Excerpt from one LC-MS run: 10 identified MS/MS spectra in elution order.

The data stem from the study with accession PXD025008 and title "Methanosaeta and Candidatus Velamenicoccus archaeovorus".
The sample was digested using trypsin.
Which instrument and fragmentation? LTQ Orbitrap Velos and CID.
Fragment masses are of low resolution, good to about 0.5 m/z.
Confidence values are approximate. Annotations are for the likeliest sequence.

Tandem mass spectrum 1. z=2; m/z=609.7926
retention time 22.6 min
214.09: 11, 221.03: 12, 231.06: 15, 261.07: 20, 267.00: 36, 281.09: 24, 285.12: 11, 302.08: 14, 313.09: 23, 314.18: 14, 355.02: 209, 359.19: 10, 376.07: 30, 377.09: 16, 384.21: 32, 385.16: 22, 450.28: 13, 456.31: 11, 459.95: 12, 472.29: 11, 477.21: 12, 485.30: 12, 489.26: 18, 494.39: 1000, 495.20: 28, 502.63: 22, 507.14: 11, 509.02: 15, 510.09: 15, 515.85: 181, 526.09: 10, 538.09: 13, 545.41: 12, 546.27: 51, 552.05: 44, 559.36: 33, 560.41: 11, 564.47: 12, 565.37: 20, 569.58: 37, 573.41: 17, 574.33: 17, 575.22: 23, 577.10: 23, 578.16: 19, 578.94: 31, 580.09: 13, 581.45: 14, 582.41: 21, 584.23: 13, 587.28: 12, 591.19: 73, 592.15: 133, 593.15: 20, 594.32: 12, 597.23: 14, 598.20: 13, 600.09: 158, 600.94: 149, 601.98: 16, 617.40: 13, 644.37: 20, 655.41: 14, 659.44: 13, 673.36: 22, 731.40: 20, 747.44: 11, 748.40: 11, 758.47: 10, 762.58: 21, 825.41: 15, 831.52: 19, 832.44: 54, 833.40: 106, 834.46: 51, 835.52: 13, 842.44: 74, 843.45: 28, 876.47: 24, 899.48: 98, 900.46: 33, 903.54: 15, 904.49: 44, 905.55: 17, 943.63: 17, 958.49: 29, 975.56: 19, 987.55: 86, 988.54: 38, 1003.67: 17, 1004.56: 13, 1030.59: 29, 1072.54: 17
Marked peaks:
261.07 y2
376.07 y3
546.27 y5
842.44 y8
899.48 y9
1030.59 y10
515.85 y10^2
559.36 y11^2
673.36 b7
843.45 b9
958.49 b10
900.46 y9 iso1
Suggested sequence: TSMGPQAGLDNK - very high, 99%
Explained intensity: 16%
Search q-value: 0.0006
Measured neutral mass: 1217.571 Da

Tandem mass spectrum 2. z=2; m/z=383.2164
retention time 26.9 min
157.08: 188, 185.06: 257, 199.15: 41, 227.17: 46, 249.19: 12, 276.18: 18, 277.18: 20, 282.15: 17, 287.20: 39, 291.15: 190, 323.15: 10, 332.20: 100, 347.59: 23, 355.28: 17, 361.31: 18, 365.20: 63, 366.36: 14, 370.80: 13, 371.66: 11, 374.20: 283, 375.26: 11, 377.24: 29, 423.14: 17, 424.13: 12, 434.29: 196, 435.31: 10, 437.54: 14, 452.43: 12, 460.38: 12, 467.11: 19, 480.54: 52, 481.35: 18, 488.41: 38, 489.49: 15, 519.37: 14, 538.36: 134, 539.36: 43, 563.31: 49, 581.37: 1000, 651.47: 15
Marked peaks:
377.24 y3
434.29 y4
581.37 y5
291.15 y5^2
185.06 b2
332.20 b3
157.08 y1-H2O or a2
374.20 prec-H2O^2
435.31 y4 iso1
Suggested sequence: ALFGTTR - very high, 98%
Explained intensity: 73%
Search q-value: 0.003
Measured neutral mass: 764.418 Da

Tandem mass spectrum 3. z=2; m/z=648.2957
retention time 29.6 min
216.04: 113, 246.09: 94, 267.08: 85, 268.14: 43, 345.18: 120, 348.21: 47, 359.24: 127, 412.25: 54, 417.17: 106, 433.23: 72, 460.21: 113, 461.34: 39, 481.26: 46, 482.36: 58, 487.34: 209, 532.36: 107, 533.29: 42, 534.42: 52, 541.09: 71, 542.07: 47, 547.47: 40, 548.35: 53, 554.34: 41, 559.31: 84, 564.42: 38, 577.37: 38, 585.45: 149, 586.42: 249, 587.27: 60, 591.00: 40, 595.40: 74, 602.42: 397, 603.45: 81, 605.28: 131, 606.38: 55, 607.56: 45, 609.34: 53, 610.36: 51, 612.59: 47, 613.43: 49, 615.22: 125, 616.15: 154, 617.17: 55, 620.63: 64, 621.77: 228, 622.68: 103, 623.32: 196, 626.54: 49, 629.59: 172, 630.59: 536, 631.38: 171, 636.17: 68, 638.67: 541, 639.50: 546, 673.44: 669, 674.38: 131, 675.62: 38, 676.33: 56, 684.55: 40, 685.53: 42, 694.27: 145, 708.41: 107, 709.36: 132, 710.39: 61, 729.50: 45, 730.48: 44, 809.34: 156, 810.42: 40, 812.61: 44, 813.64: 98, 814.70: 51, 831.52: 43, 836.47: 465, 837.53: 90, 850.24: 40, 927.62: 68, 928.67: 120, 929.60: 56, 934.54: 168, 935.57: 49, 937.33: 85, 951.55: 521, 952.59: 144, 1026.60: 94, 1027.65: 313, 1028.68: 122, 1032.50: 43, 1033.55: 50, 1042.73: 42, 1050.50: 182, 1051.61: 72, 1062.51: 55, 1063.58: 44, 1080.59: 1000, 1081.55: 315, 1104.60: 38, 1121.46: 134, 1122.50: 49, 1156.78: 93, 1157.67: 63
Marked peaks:
246.09 y2
359.24 y3
487.34 y4
602.42 y5
673.44 y6
836.47 y7
951.55 y8
1080.59 y9
216.04 b2
345.18 b3
460.21 b4
623.32 b5
694.27 b6
809.34 b7
937.33 b8
1050.50 b9
1121.46 b10
1062.51 y9-H2O
605.28 b5-H2O
676.33 b6-H2O
1032.50 b9-H2O
1033.55 b9-NH3
1104.60 b10-NH3
639.50 prec-H2O^2
461.34 b4 iso1
603.45 y5 iso1
674.38 y6 iso1
810.42 b7 iso1
837.53 y7 iso1
952.59 y8 iso1
1051.61 b9 iso1
1081.55 y9 iso1
1122.50 b10 iso1
Suggested sequence: SQEDYADQIAR - very high, 99%
Explained intensity: 51%
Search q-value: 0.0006
Measured neutral mass: 1294.577 Da

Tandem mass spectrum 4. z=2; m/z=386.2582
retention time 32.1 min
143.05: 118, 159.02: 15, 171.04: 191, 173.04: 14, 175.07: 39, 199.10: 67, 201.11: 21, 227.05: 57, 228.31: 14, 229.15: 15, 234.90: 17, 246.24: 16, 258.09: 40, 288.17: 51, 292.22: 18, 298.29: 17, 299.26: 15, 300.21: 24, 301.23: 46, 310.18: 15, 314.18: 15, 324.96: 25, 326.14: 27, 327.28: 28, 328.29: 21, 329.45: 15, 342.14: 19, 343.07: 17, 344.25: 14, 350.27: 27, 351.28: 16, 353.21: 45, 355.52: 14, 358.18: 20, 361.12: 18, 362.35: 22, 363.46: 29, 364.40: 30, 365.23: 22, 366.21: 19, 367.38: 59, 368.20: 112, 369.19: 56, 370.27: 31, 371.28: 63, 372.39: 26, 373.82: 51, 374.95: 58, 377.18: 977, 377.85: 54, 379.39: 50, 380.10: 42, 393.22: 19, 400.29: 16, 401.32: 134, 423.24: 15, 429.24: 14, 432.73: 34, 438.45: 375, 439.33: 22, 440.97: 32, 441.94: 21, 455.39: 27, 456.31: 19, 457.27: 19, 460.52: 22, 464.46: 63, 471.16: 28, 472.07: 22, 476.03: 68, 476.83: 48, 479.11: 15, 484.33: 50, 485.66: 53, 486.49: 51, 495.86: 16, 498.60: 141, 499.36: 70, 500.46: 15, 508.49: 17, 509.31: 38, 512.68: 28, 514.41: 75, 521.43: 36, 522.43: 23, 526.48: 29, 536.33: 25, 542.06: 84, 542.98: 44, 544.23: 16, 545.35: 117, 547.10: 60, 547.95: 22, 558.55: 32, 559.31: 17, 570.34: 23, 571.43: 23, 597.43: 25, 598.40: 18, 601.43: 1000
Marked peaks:
175.07 y1
288.17 y2
401.32 y3
514.41 y4
601.43 y5
171.04 b2
371.28 b4
484.33 b5
597.43 b6
353.21 b4-H2O
143.05 a2
377.18 prec-H2O^2
Suggested sequence: AVSIIIR - very high, 98%
Explained intensity: 46%
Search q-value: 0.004
Measured neutral mass: 770.502 Da

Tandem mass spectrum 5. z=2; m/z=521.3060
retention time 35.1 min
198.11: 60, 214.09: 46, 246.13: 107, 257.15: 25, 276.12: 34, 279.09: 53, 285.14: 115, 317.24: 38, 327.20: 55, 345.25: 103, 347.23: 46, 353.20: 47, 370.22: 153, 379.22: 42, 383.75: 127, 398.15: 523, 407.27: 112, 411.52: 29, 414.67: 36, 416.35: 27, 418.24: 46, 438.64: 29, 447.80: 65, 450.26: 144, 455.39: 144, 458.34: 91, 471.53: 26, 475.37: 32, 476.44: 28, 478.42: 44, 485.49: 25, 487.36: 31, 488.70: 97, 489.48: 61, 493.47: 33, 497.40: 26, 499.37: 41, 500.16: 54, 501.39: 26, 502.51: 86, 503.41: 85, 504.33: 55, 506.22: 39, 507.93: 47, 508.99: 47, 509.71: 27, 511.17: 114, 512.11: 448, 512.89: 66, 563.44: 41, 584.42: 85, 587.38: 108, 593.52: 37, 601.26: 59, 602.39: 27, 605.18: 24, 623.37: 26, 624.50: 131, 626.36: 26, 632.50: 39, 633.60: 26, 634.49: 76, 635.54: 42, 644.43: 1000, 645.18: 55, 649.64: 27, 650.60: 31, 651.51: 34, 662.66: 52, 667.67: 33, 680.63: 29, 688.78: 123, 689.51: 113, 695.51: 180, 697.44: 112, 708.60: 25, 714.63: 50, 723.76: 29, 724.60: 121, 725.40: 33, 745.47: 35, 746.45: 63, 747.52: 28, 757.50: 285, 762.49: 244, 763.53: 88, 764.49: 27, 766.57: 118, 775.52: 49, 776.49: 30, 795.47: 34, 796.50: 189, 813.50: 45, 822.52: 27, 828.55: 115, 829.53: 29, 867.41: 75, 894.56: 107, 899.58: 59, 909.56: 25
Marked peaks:
246.13 y2
345.25 y3
458.34 y4
587.38 y5
644.43 y6
757.50 y7
828.55 y8
899.58 y9
450.26 y9^2
214.09 b3
285.14 b4
398.15 b5
455.39 b6
584.42 b7
697.44 b8
796.50 b9
626.36 y6-H2O
512.11 prec-H2O^2
829.53 y8 iso1
Suggested sequence: AAAALGEIVAR - very high, 99%
Explained intensity: 45%
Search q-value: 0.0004
Measured neutral mass: 1040.597 Da

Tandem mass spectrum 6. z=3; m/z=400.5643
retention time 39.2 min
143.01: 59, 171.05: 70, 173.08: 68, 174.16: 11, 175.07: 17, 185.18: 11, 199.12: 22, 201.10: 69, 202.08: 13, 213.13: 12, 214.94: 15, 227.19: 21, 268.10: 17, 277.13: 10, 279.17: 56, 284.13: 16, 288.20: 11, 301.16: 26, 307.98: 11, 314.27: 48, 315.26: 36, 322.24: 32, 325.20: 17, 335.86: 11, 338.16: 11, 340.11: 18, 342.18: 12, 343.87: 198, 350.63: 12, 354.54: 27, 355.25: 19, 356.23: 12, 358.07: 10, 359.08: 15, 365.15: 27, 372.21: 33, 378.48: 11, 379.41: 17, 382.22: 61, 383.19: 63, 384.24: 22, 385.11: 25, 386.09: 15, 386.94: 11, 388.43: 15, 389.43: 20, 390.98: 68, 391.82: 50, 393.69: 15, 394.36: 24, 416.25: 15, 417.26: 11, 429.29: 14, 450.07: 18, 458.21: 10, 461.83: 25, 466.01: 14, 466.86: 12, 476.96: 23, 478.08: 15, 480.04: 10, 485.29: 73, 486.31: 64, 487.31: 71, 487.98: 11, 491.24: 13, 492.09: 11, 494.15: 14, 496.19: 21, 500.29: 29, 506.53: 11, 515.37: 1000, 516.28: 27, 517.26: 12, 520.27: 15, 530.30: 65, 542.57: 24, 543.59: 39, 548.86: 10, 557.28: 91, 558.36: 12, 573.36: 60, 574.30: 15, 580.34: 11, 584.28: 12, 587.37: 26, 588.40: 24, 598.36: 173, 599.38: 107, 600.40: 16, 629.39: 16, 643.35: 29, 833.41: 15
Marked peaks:
301.16 y3
500.29 y5
557.28 y6
279.17 y6^2
515.37 y10^2
171.05 b2
530.30 b5
643.35 b6
322.24 b6^2
143.01 a2
558.36 y6 iso1
Suggested sequence: GIPVYIGAQGPK - very high, 99%
Explained intensity: 39%
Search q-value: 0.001
Measured neutral mass: 1198.671 Da

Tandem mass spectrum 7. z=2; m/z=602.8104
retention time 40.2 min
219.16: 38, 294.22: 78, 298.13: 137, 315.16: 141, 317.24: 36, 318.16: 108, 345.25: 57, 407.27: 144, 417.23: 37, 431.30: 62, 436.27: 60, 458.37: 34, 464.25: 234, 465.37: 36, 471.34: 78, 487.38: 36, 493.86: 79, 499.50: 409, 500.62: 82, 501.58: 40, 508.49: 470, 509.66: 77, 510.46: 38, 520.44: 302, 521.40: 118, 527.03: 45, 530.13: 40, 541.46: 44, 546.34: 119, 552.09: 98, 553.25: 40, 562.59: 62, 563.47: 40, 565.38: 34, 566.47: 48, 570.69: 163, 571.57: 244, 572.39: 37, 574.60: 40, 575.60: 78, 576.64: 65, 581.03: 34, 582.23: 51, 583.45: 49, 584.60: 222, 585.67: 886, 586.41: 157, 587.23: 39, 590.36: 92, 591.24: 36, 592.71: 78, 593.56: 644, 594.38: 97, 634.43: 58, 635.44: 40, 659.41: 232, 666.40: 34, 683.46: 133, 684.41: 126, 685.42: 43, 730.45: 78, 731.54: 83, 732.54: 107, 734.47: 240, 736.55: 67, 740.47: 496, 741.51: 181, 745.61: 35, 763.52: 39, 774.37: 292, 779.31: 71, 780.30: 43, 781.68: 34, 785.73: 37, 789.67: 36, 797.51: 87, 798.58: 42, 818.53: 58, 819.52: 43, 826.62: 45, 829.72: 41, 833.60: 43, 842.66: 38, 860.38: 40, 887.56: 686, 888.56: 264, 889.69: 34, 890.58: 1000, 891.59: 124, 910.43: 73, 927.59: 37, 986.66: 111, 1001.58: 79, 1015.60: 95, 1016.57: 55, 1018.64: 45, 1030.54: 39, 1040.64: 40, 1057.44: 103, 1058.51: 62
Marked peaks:
345.25 y3
458.37 y4
734.47 y6
833.60 y7
890.58 y8
1018.64 y9
315.16 b2
471.34 b4
860.38 b7
1030.54 b9
1001.58 y9-NH3
298.13 b2-NH3
730.45 b6-NH3
593.56 prec-H2O^2
891.59 y8 iso1
Suggested sequence: WQGVEM(ox)IAVR - very high, 99%
Explained intensity: 23%
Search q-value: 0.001
Measured neutral mass: 1203.606 Da

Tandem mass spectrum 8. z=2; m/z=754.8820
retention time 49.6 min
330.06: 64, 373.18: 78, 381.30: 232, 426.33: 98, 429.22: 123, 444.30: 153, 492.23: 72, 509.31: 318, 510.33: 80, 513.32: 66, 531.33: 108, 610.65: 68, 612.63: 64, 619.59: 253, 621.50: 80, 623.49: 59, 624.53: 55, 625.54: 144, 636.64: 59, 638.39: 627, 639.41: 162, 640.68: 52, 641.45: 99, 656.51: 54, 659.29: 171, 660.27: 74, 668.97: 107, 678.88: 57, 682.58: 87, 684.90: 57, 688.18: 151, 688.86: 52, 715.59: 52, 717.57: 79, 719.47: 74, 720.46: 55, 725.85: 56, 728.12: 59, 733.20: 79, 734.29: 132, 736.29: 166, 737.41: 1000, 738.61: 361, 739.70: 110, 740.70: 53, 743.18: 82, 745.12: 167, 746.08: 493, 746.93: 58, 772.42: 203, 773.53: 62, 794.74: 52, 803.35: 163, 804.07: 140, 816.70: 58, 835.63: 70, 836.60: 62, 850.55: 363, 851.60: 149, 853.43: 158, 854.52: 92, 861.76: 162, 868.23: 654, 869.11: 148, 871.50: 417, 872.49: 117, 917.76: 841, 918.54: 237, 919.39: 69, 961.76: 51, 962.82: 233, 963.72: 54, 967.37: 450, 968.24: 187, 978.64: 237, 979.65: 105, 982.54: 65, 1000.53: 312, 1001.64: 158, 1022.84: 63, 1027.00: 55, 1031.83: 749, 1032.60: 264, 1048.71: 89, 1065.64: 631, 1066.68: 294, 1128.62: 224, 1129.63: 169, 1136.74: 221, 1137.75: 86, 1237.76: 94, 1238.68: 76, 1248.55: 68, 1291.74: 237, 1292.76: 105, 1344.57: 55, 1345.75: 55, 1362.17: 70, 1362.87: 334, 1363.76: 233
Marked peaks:
381.30 y3
509.31 y4
638.39 y5
737.41 y6
850.55 y7
978.64 y8
1065.64 y9
1136.74 y10
1237.76 y11
619.59 y11^2
668.97 y12^2
373.18 b4
444.30 b5
531.33 b6
659.29 b7
772.42 b8
871.50 b9
1000.53 b10
1128.62 b11
1291.74 b12
1362.87 b13
492.23 y4-NH3
719.47 y6-H2O
513.32 b6-H2O
641.45 b7-H2O
853.43 b9-H2O
982.54 b10-H2O
746.08 prec-H2O^2
510.33 y4 iso1
639.41 y5 iso1
660.27 b7 iso1
738.61 y6 iso1
773.53 b8 iso1
851.60 y7 iso1
872.49 b9 iso1
979.65 y8 iso1
1001.64 b10 iso1
1066.68 y9 iso1
1129.63 b11 iso1
1137.75 y10 iso1
1238.68 y11 iso1
1292.76 b12 iso1
1363.76 b13 iso1
Suggested sequence: GDVTASQLVEQYAK - very high, 99%
Explained intensity: 56%
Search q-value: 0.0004
Measured neutral mass: 1507.749 Da

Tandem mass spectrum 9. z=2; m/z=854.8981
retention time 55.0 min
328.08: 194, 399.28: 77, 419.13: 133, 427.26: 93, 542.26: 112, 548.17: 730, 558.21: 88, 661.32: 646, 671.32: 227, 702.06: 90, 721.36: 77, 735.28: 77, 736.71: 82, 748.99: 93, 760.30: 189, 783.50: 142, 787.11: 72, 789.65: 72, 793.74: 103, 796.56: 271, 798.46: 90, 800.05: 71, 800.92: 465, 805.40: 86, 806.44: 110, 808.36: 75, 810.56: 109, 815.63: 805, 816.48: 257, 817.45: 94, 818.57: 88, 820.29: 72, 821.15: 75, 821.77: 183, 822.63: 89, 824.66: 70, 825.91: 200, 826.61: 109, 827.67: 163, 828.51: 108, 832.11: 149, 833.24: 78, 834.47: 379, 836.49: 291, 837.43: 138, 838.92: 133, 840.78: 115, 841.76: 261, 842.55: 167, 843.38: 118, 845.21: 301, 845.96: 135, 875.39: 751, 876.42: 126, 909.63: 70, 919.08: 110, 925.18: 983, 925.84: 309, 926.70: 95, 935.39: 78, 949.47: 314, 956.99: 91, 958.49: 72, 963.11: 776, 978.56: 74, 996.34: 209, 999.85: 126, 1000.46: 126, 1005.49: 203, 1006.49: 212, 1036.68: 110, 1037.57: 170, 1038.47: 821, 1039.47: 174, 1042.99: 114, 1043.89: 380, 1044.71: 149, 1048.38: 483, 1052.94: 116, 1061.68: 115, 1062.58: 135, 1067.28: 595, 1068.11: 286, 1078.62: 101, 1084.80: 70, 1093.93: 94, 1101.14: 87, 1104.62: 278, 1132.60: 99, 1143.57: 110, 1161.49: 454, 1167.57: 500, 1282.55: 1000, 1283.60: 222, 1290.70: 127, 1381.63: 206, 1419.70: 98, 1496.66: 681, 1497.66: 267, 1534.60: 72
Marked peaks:
419.13 y3
548.17 y4
661.32 y5
760.30 y6
875.39 y7
1038.47 y8
1167.57 y9
1282.55 y10
1381.63 y11
1496.66 y12
748.99 y12^2
805.40 y13^2
328.08 b3
427.26 b4
542.26 b5
671.32 b6
834.47 b7
949.47 b8
1048.38 b9
1161.49 b10
1290.70 b11
1419.70 b12
1534.60 b13
1143.57 b10-H2O
399.28 a4
845.96 prec-H2O^2
876.42 y7 iso1
1039.47 y8 iso1
1283.60 y10 iso1
1497.66 y12 iso1
Suggested sequence: VIDVDEYDVIEEDR - very high, 99%
Explained intensity: 43%
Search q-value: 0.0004
Measured neutral mass: 1707.782 Da

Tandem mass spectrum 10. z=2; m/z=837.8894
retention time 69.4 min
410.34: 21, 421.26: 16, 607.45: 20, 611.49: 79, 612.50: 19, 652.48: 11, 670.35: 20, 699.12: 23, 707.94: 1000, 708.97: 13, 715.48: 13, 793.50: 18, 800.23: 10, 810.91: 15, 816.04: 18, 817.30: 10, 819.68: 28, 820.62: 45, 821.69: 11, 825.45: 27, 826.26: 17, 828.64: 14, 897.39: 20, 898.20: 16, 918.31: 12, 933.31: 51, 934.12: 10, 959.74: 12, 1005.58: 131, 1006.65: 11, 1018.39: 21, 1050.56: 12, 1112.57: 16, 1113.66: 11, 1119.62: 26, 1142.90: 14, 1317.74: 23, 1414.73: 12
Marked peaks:
607.45 y4
793.50 y5
1005.58 y7
1119.62 y8
1317.74 y10
707.94 y11^2
670.35 b6
699.12 y11-H2O^2
1006.65 y7 iso1
Suggested sequence: EMPPTNPDWWFVR - very high, 99%
Explained intensity: 69%
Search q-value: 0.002
Measured neutral mass: 1673.764 Da